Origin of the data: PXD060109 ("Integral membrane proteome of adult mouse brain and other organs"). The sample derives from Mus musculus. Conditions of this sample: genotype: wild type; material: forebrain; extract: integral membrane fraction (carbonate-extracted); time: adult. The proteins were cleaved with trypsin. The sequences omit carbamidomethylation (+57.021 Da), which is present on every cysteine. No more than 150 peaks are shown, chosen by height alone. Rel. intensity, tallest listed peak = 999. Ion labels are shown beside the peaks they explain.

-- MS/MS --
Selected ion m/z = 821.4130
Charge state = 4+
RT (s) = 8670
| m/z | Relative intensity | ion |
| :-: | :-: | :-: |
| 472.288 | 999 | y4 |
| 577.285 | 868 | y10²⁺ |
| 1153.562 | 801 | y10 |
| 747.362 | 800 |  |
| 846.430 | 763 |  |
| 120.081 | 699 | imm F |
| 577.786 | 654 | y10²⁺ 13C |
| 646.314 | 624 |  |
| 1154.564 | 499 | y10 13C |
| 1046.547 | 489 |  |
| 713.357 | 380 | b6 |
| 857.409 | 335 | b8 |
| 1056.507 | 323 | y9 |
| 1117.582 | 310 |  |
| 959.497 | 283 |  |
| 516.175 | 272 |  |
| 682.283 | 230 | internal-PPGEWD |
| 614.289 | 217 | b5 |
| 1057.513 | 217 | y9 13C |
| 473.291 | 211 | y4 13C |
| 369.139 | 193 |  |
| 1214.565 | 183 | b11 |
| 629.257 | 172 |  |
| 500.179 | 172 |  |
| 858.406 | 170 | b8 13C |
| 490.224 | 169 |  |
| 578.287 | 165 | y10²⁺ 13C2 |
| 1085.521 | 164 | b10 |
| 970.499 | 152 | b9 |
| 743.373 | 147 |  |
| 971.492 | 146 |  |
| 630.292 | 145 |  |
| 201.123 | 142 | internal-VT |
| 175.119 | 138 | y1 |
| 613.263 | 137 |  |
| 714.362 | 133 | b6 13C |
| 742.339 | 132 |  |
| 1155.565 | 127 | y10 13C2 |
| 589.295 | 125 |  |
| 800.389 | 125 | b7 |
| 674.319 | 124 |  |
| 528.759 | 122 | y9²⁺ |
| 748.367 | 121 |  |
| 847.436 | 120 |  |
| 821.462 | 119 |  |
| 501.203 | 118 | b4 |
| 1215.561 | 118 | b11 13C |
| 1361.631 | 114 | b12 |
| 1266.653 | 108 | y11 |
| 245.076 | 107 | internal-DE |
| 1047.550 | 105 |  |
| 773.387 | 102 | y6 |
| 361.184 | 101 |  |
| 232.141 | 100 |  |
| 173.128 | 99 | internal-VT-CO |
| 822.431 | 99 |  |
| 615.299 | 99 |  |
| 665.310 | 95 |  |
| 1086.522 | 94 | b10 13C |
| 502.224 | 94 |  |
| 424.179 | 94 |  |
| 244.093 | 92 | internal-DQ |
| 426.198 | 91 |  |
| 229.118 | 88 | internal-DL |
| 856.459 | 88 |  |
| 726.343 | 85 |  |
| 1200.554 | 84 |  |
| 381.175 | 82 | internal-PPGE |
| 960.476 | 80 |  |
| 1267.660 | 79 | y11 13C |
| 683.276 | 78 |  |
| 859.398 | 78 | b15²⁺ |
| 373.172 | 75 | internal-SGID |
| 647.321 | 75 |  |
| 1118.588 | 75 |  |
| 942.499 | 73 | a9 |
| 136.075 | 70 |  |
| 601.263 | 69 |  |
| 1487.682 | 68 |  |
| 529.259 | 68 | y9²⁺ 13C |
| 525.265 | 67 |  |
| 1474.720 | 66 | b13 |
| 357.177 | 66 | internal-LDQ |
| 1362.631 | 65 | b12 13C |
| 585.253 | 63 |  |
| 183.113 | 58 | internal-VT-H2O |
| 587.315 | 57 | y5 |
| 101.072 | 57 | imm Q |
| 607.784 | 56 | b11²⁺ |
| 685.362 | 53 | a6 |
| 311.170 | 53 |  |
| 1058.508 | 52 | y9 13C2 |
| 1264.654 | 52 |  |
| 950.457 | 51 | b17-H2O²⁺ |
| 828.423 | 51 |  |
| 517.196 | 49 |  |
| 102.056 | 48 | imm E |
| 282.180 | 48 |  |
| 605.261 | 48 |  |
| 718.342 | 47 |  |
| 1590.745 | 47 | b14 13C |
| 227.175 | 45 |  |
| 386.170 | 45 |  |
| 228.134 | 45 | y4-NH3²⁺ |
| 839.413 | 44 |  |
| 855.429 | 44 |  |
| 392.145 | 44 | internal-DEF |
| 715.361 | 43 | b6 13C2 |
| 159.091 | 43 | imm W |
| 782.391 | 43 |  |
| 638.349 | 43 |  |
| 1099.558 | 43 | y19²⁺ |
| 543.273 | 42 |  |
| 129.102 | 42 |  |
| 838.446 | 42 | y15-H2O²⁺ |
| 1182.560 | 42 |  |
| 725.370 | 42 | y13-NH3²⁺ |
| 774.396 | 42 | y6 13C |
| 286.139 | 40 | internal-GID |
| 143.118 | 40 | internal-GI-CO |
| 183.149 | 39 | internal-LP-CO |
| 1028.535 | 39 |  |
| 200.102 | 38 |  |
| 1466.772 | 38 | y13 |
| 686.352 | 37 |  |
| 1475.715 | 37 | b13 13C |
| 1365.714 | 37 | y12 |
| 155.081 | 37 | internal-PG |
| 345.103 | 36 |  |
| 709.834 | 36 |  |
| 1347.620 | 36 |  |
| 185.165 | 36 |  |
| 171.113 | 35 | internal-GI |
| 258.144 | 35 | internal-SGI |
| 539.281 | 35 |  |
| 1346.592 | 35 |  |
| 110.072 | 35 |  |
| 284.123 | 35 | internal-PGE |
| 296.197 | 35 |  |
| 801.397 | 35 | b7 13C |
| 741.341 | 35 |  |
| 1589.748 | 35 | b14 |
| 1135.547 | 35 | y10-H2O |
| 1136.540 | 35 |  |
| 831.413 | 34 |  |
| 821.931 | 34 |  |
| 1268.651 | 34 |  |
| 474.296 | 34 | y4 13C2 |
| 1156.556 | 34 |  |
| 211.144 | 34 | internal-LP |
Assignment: DRNDLVSGIDEFLDQVTVLPPGEWDPSIR
Confidence in the match: high
Modifications: none | Calculated monoisotopic mass: 3281.6204 Da | Precursor error: +0.7 ppm | Intensity explained: 56% | Protein: Sodium-driven chloride bicarbonate exchanger (Slc4a10, Q5DTL9) | Position in protein: 409-437 | Protein's organism: Mus musculus | Order taken from the database: D1-D4, P21-E23, P26-I28
Likely also present: QAADMILLDDNFASIVTGVEEGR, charge 3, m/z 822.07; its peaks: 200.102 is b2, 232.141 is y2, 361.184 is y3, 490.224 is y4, 589.295 is y5, 630.292 is b6, 646.314 is y6, 743.373 is b7, 747.362 is y7, 846.430 is y8, 856.459 is b8, 971.492 is b9, 1046.547 is y10, 1117.582 is y11, 1200.554 is b11, 1264.654 is y12, 1347.620 is b12